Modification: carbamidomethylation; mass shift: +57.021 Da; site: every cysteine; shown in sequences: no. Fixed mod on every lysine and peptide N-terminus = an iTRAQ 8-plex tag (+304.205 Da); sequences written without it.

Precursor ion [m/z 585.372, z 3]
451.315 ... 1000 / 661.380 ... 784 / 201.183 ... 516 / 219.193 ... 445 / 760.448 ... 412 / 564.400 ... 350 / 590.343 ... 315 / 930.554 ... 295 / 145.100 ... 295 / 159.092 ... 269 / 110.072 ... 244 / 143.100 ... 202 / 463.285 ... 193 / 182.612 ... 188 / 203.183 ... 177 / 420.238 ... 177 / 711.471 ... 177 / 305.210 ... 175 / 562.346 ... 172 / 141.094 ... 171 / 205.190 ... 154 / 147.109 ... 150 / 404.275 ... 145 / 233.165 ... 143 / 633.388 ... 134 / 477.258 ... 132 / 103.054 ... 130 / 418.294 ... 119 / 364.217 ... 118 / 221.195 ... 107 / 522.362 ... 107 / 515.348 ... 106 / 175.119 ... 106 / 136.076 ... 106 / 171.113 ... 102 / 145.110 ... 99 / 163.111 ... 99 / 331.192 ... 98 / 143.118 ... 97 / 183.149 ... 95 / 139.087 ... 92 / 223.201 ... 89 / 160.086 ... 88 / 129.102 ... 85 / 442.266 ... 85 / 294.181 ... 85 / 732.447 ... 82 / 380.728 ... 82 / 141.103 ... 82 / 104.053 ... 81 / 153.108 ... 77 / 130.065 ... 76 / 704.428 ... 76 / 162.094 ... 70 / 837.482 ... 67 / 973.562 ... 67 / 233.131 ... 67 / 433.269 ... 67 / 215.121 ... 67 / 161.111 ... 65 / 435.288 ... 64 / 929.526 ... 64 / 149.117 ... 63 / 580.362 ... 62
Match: DGLAVLGIFLK
Confidence in the match: moderate
Competing matches: DGIAVIGIFLK (very weak)
Assigned peaks under the best match: 451.315 y1; 564.400 y2; 711.471 y3; 420.238 b1; 477.258 b2; 590.343 b3; 661.380 b4; 760.448 b5; 930.554 b7; 562.346 a3; 633.388 a4; 305.210 tag ion

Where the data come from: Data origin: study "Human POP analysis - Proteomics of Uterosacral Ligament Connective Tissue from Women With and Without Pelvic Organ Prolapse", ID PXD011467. Source organism: Homo sapiens. Sample conditions: material: uterosacral ligament connective tissue. The protease used was trypsin. Note that the instrument was Q Exactive.